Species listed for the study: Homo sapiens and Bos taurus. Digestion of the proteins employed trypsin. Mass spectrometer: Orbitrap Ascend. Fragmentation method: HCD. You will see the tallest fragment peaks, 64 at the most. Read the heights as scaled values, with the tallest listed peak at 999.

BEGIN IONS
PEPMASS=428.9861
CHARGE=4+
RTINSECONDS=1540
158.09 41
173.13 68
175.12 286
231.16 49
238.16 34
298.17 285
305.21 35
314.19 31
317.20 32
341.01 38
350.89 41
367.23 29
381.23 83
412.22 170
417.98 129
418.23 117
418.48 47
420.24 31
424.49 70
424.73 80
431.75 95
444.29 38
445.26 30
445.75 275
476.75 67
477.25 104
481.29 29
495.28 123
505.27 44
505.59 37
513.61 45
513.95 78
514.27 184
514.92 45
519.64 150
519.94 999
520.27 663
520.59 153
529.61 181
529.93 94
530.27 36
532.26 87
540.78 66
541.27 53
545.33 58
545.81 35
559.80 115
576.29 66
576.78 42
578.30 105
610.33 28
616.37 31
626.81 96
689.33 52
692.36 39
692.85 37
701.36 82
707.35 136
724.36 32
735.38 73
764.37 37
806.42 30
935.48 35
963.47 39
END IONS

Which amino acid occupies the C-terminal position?
That is arginine (R).

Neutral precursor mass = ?
Take the m/z, subtract 1.00728, multiply what remains by 4, and you get 1711.915 Da.

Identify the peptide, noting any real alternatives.
* (tmtpro)-RTAQEVETYRR	confident, 99%

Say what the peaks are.
y1 = 175.12 | y4 2+ = 298.17 | y5 = 724.36 | y6 2+ = 412.22 | y7 2+ = 476.75 | y8 2+ = 540.78 | y9 2+ = 576.29 | y10 2+ = 626.81 | b1 2+ = 231.16 | b3 2+ = 317.20 | b4 2+ = 381.23 | b5 2+ = 445.75 | b6 2+ = 495.28 | b7 2+ = 559.80 | b8 2+ = 610.33 | b10 3+ = 513.61 | y1-NH3 = 158.09 | y2-NH3 = 314.19 | y3-NH3 = 477.25 | y4-NH3 = 578.30 | y5-NH3 = 707.35 | y6-NH3 = 806.42 | y8-NH3 2+ = 532.26 | b2-NH3 = 545.33 | b3-NH3 = 616.37 | p-H2O 4+ = 424.49 | p-NH3 4+ = 424.73 | tag ion = 305.21 | b10 3+ isotope = 513.95

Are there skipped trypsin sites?
2 left uncut: after R1 and R10.